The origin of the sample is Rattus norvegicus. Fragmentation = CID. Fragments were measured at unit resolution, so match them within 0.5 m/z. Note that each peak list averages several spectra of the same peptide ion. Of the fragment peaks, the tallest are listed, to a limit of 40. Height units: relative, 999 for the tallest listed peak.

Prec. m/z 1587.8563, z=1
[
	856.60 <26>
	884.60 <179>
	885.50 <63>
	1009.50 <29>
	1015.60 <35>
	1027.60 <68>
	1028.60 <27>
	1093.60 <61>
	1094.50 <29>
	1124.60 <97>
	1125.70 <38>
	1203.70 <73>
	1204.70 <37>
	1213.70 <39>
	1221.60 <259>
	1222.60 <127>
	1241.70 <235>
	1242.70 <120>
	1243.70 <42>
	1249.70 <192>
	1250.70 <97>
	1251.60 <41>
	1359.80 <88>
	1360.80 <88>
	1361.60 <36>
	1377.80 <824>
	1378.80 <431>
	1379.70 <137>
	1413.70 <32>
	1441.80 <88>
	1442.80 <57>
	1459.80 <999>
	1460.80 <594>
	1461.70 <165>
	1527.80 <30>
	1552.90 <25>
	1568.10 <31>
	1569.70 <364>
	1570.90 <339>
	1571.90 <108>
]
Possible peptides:
1. LPRPPPPEMPESLK	99%
Chemical formula: C72H118N18O20S | Matched intensity: 44% | Backbone bonds with an ion: 8 of 13 | Source protein: Solute carrier family 25 member 3 (Slc25a3, P16036) | Residues: 336-349 | Order not shown by the fragments: L1-P2, P6-E8, P10-E11, S12-L13
Peak identities: 884.60 -> b8, 885.50 -> b8 isotope, 1015.60 -> b9, 1027.60 -> y9, 1028.60 -> y9 isotope, 1124.60 -> y10, 1125.70 -> y10 isotope, 1221.60 -> y11, 1222.60 -> y11 isotope, 1241.70 -> b11, 1242.70 -> b11 isotope, 1359.80 -> y12-H2O, 1360.80 -> y12-H2O isotope, 1377.80 -> y12, 1378.80 -> y12 isotope, 1441.80 -> b13, 1442.80 -> b13 isotope